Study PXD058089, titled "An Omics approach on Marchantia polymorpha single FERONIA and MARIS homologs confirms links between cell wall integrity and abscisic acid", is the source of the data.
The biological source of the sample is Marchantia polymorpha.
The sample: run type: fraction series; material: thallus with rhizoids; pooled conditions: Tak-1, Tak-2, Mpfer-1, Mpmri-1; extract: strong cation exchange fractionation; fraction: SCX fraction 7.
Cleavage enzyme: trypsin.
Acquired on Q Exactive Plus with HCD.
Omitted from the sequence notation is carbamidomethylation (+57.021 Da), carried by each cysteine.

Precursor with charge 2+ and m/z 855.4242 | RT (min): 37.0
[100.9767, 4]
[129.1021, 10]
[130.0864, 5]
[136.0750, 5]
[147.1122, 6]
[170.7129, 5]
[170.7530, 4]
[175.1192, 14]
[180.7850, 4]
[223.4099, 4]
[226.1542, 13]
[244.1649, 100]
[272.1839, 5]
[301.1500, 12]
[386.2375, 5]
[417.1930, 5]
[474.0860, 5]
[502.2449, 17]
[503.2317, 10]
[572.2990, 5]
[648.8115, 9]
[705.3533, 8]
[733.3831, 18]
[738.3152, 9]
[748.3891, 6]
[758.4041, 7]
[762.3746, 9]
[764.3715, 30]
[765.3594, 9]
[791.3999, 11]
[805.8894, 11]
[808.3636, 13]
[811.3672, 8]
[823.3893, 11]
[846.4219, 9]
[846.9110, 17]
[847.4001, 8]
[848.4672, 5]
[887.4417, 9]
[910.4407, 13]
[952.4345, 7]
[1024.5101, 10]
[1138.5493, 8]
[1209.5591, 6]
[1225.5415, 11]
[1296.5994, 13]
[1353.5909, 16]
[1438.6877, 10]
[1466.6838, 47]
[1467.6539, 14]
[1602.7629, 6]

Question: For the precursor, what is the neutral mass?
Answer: With 1.00728 as the proton mass, (m/z − 1.00728) × 2 = 1708.834 Da.

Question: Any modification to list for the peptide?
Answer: Modifications to report: none.

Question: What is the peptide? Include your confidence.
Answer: VSNLSANHESGEAGLPK, near certain

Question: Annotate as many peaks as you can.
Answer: 147.1122 is y1+ +K; 244.1649 is y2+ +P; 758.4041 is y8+; 887.4417 is y9+ +E; 1024.5101 is y10+ +H; 1138.5493 is y11+ +N; 648.8115 is y13++ +SA; 705.3533 is y14++ +L; 762.3746 is y15++ +N; 805.8894 is y16++ +S; 301.1500 is b3+ +VSN; 572.2990 is b6+ +LSA; 952.4345 is b9+ +NHE; 1225.5415 is b12+ +SGE; 1353.5909 is b14+ +AG; 1466.6838 is b15+ +L; 129.1021 is y1-H2O+; 130.0864 is y1-NH3+; 226.1542 is y2-H2O+; 1438.6877 is a15+; 846.4219 is p-H2O++; 846.9110 is p-NH3++

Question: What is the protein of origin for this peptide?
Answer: EDR1/CTR1/ARMC3-like peptidase-like domain-containing protein (AXG93_1865s1260, A0A176WG91), residues 279 to 295.